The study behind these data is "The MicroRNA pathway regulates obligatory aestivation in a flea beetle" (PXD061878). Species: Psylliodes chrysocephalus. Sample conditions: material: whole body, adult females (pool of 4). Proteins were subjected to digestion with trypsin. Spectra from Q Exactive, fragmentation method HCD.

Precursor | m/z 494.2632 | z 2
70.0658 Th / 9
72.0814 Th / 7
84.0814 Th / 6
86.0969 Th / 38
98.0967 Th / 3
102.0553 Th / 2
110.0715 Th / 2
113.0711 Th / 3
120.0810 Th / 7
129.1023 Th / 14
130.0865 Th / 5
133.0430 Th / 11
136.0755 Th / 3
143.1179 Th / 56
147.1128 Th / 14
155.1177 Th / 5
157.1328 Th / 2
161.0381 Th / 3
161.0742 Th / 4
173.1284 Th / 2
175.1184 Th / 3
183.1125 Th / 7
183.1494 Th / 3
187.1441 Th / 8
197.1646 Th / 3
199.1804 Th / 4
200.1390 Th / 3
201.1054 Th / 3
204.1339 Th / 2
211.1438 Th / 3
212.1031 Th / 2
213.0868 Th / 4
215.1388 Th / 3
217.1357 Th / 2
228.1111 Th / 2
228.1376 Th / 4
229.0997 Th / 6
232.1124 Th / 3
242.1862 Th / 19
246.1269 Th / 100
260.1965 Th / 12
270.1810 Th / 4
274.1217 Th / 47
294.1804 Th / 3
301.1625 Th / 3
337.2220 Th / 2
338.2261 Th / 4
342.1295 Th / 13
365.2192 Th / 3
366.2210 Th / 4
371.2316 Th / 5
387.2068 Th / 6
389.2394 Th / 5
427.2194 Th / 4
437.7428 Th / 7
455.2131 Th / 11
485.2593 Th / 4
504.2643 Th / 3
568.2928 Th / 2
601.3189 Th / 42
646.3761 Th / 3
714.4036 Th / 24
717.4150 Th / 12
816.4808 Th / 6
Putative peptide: C[Carbamidomethyl]IIPN[Deamidated]ELK
Certainty: 99%
Molecular formula: C43H74N10O14S
Theoretical neutral mass: 986.5107 Da
Share of listed intensity explained: 66%
Bonds covered: 6 of 7
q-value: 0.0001
Protein match: Myosin heavy chain, muscle (PSYICH_LOCUS1747, A0A9P0CBR1)
Protein positions: 671-678
Protein's organism: Psylliodes chrysocephalus
Measured neutral mass: 986.512 Da
Assigned peaks: 70.0658 immonium P, 84.0814 immonium K-NH3, 86.0969 immonium L/I, 102.0553 immonium E, 129.1023 y1-H2O, 130.0865 y1-NH3, 133.0430 a1, 147.1128 y1, 183.1494 internal IP-CO, 211.1438 internal IP, 213.0868 internal PN[Deamidated], 242.1862 y2-H2O, 246.1269 a2, 260.1965 y2, 274.1217 b2, 301.1625 y5²⁺, 342.1295 internal PN[Deamidated]E, 371.2316 y3-H2O, 387.2068 b3, 389.2394 y3, 455.2131 internal IPN[Deamidated]E, 485.2593 parent-H2O²⁺, 504.2643 y4, 601.3189 y5, 714.4036 y6